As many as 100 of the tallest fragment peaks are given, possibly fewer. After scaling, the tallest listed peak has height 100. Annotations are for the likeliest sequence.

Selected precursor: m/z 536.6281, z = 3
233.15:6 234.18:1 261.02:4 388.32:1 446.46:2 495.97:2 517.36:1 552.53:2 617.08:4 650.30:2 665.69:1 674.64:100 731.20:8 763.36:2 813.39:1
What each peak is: 650.30: y6, 763.36: y7 +I, 446.46: y8^2+ +K, 495.97: y9^2+ +V, 617.08: y11^2+ +EL, 674.64: y12^2+ +D, 261.02: b2 +FI, 233.15: a2
ID: FIDELVKIDFPGSK - 99%
Theoretical neutral mass: 1606.8607 Da
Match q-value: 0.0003
Source protein: Plasma membrane-associated cation-binding protein 1 (KIW84_014233, A0A9D5BM68)
Protein positions: 88-101
Order not fixed by the main ion series: F1-I2, E4-L5, D9-K14

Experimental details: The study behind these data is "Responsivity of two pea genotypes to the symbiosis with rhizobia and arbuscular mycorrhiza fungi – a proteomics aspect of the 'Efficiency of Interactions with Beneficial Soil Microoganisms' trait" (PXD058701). This one is from Lathyrus oleraceus. The sample: strain: k-3358 (low responsive); material: root; treatment: non-inoculated control; time: 4 weeks growth; medium: non-sterile soil. Proteins were digested with trypsin. Spectra were recorded on LTQ Orbitrap using CID fragmentation. MS2 resolution: low (0.5 m/z tolerance).